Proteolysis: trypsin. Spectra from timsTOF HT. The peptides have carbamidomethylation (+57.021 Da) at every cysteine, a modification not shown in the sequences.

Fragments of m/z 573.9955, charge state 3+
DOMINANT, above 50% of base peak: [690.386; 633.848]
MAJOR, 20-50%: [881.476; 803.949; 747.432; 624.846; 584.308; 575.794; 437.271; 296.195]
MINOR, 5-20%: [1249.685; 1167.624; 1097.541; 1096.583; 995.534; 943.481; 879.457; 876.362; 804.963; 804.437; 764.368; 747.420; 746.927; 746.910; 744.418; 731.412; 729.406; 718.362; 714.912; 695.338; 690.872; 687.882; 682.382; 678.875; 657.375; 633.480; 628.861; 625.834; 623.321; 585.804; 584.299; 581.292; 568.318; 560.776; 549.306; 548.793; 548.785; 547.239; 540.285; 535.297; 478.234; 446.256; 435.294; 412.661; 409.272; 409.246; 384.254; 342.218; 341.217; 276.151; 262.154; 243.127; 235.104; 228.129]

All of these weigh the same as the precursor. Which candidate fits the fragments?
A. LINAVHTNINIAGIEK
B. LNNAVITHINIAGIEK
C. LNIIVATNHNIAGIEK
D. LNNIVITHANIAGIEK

C; LNIIVATNHNIAGIEK. Matched b and y ions: 7 for A, 5 for B, 14 for C and 5 for D.

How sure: firm
Peak identities:
ion	m/z
y(2)	276.151
b(3)	341.217
b(4)-NH3	437.271
y(4)	446.256
y(10)-NH3++	540.285
y(10)++	548.793
parent-NH3+++	568.318
y(11)-NH3++	575.794
y(11)++	584.308
y(12)-H2O++	624.846
b(12)-H2O++	628.861
y(12)++	633.848
b(13)-H2O++	657.375
y(13)++	690.386
y(7)	744.418
y(14)++	746.927
y(15)++	803.949
y(8)	881.476
y(9)	995.534
y(10)	1096.583
y(11)	1167.624